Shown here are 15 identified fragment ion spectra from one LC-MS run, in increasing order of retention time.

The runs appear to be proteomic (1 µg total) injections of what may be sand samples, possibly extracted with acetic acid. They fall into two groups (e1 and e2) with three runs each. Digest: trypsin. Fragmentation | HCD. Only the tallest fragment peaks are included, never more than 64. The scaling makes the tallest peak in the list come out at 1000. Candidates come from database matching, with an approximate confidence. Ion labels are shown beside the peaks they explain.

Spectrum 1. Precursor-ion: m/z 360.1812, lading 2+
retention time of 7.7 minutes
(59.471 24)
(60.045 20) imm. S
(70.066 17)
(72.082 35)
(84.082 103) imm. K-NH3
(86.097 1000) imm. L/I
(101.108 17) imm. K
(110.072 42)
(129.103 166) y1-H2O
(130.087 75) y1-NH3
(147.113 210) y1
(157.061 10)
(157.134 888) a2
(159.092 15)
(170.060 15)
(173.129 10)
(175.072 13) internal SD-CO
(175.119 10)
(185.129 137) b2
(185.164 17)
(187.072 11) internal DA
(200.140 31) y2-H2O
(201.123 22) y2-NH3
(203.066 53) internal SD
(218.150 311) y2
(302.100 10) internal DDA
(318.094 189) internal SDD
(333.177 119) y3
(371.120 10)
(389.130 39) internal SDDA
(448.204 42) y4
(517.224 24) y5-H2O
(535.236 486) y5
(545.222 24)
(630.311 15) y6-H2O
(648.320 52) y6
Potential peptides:
1. ALSDDAK, 90%
Calculated monoisotopic mass: 718.3497 Da
Error: -2.6 ppm
Bonds covered: 6 of 6
Precursor neutral mass: 718.348 Da

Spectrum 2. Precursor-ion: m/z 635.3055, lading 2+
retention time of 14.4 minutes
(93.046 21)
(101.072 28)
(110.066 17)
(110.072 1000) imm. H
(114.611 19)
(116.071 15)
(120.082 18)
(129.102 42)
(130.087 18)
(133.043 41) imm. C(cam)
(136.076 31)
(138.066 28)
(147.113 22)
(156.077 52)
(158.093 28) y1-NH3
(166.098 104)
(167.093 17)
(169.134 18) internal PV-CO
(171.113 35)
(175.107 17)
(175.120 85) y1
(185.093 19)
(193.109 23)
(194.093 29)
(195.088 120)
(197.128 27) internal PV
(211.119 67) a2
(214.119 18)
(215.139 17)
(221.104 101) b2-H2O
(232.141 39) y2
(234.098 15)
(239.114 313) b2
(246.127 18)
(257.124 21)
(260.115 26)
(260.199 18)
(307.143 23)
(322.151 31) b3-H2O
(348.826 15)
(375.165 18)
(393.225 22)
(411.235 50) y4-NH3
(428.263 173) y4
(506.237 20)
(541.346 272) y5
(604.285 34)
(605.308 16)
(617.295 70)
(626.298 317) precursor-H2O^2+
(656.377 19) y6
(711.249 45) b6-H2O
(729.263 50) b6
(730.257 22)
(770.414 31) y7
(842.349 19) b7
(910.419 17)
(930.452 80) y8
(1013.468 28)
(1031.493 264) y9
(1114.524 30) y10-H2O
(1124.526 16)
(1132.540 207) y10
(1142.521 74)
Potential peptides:
1. HTTC(cam)NDLPVGR, 99%
Calculated monoisotopic mass: 1268.5932 Da
Error: +2.6 ppm
Bonds covered: 9 of 10
Precursor neutral mass: 1268.596 Da

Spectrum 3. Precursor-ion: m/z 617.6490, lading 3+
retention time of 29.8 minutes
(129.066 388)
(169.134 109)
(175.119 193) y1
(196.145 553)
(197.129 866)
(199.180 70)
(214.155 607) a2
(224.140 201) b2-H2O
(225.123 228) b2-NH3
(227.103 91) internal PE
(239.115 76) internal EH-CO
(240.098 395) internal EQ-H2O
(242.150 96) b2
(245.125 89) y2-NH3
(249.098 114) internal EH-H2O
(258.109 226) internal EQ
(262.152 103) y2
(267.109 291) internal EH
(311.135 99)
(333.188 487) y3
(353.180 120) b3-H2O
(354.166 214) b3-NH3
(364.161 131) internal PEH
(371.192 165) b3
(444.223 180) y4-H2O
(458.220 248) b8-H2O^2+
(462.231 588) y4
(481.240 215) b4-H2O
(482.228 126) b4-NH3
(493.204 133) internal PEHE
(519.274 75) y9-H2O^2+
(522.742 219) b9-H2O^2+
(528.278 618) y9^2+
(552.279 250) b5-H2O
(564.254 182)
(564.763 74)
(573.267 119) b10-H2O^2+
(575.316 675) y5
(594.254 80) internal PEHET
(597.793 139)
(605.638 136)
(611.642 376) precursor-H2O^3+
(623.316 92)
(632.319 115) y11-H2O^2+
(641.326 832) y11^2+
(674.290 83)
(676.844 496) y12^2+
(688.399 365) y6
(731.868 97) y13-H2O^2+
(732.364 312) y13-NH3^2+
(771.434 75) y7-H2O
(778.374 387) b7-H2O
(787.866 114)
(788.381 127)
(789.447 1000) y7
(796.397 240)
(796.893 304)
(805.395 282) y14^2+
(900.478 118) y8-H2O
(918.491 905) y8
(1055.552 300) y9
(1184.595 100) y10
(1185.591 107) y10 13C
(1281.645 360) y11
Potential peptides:
1. QIEQAPEHETLLEASR, 99%
Calculated monoisotopic mass: 1849.9170 Da
Error: +4.4 ppm
Bonds covered: 14 of 15
Precursor neutral mass: 1849.925 Da

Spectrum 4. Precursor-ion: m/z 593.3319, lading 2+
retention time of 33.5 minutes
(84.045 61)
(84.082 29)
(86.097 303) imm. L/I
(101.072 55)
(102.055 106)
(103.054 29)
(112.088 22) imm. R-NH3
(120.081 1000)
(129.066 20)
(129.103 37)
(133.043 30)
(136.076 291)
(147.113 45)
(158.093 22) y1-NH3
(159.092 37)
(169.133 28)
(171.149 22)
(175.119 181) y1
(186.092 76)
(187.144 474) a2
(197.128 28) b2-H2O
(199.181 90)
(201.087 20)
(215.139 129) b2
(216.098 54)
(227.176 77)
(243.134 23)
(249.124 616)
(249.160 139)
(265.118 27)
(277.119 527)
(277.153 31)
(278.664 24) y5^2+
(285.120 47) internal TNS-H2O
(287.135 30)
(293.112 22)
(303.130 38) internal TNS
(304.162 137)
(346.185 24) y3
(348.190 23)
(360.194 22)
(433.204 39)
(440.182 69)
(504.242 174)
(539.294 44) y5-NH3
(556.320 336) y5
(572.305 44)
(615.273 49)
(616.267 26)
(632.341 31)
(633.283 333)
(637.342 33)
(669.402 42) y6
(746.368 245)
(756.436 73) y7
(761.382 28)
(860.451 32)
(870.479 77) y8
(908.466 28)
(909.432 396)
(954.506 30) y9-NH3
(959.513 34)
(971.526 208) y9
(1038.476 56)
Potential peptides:
1. TITNSLPLGNR, 99%
Calculated monoisotopic mass: 1184.6513 Da
Error: -1.8 ppm
Bonds covered: 7 of 10
Precursor neutral mass: 1184.649 Da
Probably co-isolated: FEYIEAEER (2+, m/z 593.28): 277.119 -> b2, 304.162 -> y2, 433.204 -> y3, 440.182 -> b3, 504.242 -> y4, 633.283 -> y5, 746.368 -> y6, 909.432 -> y7, 1038.476 -> y8

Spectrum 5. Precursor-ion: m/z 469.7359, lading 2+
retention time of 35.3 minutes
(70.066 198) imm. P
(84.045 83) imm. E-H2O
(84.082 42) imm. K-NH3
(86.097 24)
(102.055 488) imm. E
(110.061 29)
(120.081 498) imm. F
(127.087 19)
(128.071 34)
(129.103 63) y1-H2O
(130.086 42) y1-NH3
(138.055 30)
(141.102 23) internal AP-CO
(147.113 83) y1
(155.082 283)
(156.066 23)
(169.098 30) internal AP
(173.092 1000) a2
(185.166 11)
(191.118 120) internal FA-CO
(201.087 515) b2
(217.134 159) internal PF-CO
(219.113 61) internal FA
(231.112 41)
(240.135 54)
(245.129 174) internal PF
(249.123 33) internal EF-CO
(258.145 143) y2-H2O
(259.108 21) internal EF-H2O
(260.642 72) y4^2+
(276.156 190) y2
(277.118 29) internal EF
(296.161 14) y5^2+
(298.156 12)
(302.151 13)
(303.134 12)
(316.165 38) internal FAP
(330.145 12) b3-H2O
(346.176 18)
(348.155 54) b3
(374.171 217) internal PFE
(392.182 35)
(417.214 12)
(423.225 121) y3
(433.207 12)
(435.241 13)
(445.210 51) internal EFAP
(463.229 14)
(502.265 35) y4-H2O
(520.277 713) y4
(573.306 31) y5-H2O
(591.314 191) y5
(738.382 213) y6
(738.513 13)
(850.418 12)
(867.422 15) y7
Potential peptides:
1. AEFAPFEK, 99%
Calculated monoisotopic mass: 937.4545 Da
Error: +2.9 ppm
Bonds covered: 7 of 7
Precursor neutral mass: 937.457 Da

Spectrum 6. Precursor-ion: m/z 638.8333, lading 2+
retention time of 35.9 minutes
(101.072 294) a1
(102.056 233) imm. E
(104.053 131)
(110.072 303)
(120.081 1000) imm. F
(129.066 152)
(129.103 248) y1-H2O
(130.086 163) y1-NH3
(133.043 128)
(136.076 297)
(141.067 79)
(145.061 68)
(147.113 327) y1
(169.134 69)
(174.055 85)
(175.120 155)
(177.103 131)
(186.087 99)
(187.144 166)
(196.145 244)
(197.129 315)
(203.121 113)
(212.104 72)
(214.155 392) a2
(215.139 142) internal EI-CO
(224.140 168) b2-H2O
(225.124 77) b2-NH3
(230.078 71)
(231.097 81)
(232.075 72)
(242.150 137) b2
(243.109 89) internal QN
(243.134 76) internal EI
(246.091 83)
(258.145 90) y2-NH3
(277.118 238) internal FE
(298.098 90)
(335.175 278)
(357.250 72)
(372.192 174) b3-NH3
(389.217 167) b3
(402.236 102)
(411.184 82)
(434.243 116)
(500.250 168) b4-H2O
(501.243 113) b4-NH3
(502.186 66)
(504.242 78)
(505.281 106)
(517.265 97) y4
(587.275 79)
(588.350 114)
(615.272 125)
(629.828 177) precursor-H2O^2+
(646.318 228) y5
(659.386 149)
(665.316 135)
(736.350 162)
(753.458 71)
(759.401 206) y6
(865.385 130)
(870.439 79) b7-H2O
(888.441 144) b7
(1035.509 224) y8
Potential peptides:
1. QLFEIEQNQK, 99%
Calculated monoisotopic mass: 1275.6459 Da
Error: +4.8 ppm
Bonds covered: 7 of 9
Precursor neutral mass: 1275.652 Da
Probably co-isolated: GFC(cam)HLYSGQEAC(cam)AVGMK (3+, m/z 638.95): 335.175 -> y3, 434.243 -> y4, 502.186 -> b4, 505.281 -> y5, 615.272 -> b5, 736.350 -> y7, 865.385 -> y8

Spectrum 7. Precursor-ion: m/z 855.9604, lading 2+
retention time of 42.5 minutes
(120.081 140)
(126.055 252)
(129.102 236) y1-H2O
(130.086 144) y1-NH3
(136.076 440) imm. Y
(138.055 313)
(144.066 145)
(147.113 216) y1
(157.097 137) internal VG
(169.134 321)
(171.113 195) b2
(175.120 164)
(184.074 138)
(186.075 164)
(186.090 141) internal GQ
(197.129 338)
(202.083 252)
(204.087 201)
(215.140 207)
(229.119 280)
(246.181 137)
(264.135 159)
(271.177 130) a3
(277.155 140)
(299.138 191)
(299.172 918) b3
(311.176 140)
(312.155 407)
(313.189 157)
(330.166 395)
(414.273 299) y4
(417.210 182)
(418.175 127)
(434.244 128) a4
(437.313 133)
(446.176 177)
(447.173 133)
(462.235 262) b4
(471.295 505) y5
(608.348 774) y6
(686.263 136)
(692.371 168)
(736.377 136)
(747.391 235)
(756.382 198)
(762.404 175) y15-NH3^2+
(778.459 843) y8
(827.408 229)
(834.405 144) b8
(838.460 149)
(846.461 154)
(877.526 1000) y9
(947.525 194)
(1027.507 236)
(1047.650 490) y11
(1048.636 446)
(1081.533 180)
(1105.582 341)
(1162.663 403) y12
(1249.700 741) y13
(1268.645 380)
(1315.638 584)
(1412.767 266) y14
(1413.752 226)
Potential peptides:
1. LGQYSDGIVGIHGPGIK, 99%
Calculated monoisotopic mass: 1709.9101 Da
Error: -2.2 ppm
Bonds covered: 11 of 16
Precursor neutral mass: 1709.906 Da

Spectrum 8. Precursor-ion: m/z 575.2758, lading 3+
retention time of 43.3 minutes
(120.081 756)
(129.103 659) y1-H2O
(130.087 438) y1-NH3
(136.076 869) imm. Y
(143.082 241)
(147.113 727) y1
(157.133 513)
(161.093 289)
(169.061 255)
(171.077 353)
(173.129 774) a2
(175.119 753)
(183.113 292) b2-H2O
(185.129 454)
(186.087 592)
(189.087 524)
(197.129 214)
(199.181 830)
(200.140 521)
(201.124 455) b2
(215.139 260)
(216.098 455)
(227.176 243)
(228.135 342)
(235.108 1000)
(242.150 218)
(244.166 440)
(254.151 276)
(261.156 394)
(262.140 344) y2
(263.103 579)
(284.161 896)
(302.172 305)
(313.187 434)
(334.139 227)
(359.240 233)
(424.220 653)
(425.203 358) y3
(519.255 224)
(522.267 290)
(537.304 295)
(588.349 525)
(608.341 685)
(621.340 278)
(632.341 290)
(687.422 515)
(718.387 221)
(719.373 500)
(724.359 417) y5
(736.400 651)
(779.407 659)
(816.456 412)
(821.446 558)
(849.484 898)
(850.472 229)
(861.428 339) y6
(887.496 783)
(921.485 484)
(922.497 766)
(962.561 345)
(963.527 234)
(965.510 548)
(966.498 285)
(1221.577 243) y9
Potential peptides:
1. ISSNTSC(cam)IHWLYDK, 99%
Calculated monoisotopic mass: 1722.8036 Da
Error: +1.2 ppm
Bonds covered: 7 of 13
Precursor neutral mass: 1722.806 Da
Probably co-isolated: STIIQAIYNK (2+, m/z 575.83): 189.087 -> b2, 261.156 -> y2, 302.172 -> b3, 424.220 -> y3, 537.304 -> y4, 608.341 -> y5, 736.400 -> y6, 849.484 -> y7

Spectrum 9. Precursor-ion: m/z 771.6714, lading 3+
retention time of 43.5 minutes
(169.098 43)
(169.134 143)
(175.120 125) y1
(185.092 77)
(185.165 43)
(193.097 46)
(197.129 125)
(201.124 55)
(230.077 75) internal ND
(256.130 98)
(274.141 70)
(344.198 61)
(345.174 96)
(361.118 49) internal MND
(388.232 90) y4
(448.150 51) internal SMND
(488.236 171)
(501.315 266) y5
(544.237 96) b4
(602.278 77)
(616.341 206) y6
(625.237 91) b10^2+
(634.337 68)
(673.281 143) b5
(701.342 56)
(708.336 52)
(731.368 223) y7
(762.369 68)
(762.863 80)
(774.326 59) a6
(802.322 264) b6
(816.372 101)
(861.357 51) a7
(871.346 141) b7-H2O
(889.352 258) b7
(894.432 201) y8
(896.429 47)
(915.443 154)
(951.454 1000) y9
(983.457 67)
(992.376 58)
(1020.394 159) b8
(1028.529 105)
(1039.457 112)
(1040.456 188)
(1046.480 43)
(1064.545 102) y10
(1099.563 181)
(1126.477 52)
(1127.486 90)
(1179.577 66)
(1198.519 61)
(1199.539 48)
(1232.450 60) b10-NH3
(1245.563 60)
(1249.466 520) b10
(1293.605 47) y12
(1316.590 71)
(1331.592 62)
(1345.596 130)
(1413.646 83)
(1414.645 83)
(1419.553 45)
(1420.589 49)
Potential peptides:
1. REEEEESMNDIGYDDLGGVR, 99%
Calculated monoisotopic mass: 2311.9863 Da
Error: +2.6 ppm
Bonds covered: 13 of 19
Precursor neutral mass: 2311.992 Da

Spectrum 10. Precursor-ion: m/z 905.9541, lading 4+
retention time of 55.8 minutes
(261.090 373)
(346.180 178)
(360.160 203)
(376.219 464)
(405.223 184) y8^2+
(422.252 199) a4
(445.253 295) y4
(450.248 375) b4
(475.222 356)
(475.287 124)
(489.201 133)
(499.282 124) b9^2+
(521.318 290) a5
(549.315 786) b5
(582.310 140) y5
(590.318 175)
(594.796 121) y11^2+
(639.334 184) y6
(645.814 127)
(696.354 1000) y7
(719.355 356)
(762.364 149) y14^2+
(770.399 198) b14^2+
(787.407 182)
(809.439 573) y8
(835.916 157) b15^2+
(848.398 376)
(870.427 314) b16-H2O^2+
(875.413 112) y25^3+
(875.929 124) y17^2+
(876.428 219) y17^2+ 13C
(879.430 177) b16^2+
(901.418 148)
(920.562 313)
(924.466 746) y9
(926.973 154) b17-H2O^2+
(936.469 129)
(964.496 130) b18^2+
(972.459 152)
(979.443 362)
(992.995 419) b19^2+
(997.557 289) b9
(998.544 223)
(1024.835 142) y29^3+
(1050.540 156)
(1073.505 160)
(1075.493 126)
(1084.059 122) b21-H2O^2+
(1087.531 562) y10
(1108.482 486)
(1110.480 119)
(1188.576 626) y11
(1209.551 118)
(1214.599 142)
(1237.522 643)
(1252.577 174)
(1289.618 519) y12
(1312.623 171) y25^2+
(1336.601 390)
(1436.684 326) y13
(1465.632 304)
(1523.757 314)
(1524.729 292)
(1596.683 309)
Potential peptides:
1. IAQHVPTLHPTSEQMSLGGISFTTYDLGGHAQAR, 99%
Calculated monoisotopic mass: 3619.7842 Da
Error: +0.9 ppm
Bonds covered: 20 of 33
Precursor neutral mass: 3619.787 Da

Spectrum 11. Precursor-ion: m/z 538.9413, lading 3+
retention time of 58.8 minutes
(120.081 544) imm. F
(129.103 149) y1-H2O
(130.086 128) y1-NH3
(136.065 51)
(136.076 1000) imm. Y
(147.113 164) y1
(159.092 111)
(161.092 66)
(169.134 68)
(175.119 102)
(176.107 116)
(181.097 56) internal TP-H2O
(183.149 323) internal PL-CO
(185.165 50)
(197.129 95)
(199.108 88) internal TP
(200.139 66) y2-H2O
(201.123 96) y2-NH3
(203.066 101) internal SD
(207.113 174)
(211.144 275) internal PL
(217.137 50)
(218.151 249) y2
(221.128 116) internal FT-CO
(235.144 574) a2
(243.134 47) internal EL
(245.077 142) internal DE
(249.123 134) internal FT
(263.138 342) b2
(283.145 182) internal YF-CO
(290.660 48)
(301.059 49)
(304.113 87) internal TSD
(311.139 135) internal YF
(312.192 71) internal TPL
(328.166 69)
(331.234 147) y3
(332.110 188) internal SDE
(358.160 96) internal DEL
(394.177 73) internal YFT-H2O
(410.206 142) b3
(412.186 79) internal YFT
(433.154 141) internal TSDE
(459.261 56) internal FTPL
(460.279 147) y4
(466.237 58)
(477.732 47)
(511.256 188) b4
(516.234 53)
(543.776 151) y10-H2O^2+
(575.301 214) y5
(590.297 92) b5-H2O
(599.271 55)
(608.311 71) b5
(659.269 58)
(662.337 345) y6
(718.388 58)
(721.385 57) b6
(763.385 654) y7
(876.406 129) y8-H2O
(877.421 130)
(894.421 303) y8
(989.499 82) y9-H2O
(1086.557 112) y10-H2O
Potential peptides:
1. VYFTPLMTSDELAK, 99%
Calculated monoisotopic mass: 1613.8011 Da
Error: +0.6 ppm
Bonds covered: 12 of 13
Precursor neutral mass: 1613.802 Da

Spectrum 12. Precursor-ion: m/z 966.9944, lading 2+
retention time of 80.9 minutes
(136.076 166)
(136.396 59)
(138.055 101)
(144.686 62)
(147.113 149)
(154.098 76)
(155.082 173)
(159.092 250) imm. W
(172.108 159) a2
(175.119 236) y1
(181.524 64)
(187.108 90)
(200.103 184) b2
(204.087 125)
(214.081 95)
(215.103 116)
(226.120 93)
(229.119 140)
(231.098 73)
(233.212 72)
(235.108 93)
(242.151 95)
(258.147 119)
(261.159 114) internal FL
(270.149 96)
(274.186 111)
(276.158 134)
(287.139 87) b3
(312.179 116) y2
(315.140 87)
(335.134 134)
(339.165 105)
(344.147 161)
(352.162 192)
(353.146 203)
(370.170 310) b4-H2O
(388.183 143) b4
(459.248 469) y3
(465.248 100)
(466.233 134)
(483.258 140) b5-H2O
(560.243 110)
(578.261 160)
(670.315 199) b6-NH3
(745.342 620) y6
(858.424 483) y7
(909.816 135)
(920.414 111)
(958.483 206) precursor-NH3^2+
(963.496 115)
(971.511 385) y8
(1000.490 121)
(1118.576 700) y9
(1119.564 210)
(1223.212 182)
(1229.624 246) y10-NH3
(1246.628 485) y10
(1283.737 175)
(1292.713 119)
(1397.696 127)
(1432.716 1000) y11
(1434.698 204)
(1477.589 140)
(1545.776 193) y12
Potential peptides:
1. QASTIWQFLLGNDFHR, 98%
Calculated monoisotopic mass: 1931.9642 Da
Error: +5.2 ppm
Bonds covered: 12 of 15
Precursor neutral mass: 1931.974 Da

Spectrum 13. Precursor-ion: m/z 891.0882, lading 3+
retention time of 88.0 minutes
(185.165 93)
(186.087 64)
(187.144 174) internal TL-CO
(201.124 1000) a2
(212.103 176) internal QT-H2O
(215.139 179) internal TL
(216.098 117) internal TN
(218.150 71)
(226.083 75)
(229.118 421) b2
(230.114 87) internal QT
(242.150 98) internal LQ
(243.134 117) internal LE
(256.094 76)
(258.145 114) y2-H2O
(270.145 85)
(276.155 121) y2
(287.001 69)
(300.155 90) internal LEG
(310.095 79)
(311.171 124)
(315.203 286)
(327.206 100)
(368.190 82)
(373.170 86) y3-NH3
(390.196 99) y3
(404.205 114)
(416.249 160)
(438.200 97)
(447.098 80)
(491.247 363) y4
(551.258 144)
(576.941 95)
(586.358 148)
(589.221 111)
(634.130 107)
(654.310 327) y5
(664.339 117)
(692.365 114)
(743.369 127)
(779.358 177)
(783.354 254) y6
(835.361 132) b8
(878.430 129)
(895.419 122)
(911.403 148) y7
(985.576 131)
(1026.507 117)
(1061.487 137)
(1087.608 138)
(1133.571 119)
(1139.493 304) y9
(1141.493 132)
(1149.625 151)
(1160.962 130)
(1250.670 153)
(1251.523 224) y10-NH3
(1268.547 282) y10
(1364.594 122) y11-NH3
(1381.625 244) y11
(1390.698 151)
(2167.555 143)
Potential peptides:
1. DLEGSFDALQTLLENNQEYTNEK, 99%
Calculated monoisotopic mass: 2670.2297 Da
Error: +4.9 ppm
Bonds covered: 11 of 22
Precursor neutral mass: 2670.243 Da

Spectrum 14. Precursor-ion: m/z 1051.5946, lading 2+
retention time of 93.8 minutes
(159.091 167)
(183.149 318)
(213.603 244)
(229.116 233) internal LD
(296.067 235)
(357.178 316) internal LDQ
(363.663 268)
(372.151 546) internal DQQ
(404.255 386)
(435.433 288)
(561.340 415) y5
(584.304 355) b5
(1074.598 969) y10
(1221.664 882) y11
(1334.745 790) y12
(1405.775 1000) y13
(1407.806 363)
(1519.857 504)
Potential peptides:
1. VLDQQIALFGQTVQGLLMK, 90%
Calculated monoisotopic mass: 2101.1605 Da
Error: +6.7 ppm
Bonds covered: 6 of 18
Precursor neutral mass: 2101.175 Da

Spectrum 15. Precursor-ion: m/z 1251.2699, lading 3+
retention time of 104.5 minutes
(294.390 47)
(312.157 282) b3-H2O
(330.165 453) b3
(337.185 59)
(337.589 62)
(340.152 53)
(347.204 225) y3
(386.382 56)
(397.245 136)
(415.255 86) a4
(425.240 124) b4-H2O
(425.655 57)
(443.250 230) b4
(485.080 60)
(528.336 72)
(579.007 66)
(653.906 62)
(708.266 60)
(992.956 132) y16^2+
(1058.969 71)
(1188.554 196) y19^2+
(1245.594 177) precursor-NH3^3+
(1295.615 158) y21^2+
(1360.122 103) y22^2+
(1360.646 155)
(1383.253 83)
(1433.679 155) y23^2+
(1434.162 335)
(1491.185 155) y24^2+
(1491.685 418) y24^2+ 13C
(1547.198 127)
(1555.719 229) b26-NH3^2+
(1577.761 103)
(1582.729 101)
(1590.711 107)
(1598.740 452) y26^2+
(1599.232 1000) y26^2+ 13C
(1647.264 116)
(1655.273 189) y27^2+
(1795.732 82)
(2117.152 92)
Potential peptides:
1. LDTLLSQDFETIYVEFSNNIERPLC(cam)EYDTAR, 90%
Calculated monoisotopic mass: 3750.7723 Da
Error: +4.1 ppm
Bonds covered: 10 of 30
Precursor neutral mass: 3750.788 Da